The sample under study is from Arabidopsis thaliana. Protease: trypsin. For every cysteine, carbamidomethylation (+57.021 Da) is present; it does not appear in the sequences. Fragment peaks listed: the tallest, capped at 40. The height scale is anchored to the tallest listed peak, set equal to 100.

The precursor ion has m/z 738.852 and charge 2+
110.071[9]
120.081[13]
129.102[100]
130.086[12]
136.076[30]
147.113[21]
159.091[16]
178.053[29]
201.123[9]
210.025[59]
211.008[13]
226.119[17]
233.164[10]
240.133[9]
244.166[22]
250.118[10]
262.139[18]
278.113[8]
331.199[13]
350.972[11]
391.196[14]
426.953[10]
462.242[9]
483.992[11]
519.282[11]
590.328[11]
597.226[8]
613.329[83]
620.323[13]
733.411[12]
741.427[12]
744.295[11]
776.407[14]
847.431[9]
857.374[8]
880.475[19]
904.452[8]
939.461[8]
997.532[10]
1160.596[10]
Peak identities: 147.113 = y1+ +K; 262.139 = y2+ +D; 519.282 = y5+ +GSL; 620.323 = y6+ +T; 733.411 = y7+ +L; 880.475 = y8+ +F; 597.226 = b6+; 744.295 = b7+ +F; 857.374 = b8+ +L; 129.102 = y1-H2O+; 130.086 = y1-NH3+; 110.071 = imm H; 120.081 = imm F
Suggested sequence: AADDSHFLTGSLDK, fairly high
Modifications: none
Calculated mass: 1475.6892 Da
Matched intensity: 36%
Backbone bonds with an ion: 6 of 13
Neutral mass: 1475.689 Da
Stretches of unproven order: A1-H6, G10-L12